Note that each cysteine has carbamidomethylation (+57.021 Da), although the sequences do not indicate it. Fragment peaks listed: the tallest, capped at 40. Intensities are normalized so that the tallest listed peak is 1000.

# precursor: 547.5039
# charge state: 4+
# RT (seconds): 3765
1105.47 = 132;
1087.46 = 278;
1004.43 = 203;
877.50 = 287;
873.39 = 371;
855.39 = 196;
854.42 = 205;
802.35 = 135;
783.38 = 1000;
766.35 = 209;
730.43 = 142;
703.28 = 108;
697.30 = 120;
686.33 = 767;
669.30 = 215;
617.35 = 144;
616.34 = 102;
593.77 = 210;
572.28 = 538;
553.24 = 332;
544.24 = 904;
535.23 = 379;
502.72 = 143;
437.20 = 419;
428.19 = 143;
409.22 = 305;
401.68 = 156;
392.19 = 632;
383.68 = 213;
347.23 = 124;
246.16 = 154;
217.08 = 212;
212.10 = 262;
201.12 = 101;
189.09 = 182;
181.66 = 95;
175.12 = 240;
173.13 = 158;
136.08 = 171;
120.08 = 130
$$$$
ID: ESHPHDVAMTVEAPNYYAR (secure)
Formula: C95H139N27O31S
Theoretical neutral mass: 2185.9851 Da
Precursor error: +0.6 ppm
Share of listed intensity explained: 84%
Protein: Inosine-5'-monophosphate dehydrogenase (guaB, P9WKI7)
Residues: 511-529
Observed mass: 2185.986 Da
Fragment annotation: y6+ = 783.38 | b10-H2O++ = 544.24 | y5+ = 686.33 | y6++ = 392.19 | y4+ = 572.28 | b8++ = 437.20 | b8+ = 873.39 | b10++ = 553.24 | y3+ = 409.22 | b10-H2O+ = 1087.46 | int PN = 212.10 | y1+ = 175.12 | y5-NH3+ = 669.30 | y6-NH3++ = 383.68 | b2+ = 217.08 | b11-H2O++ = 593.77 | y6-NH3+ = 766.35 | y7+ = 854.42 | b9+ = 1004.43 | a2+ = 189.09 | imm. Y = 136.08 | int TV-CO = 173.13 | b7++ = 401.68 | y2+ = 246.16 | b9++ = 502.72 | b8-H2O++ = 428.19 | b7+ = 802.35 | b10+ = 1105.47 | b6+ = 703.28 | int TV = 201.12

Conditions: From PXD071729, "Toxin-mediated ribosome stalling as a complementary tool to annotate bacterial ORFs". The sample analysed here came from Mycobacterium tuberculosis H37Rv. The digest was prepared with trypsin. Mass spectrometer: Orbitrap Eclipse.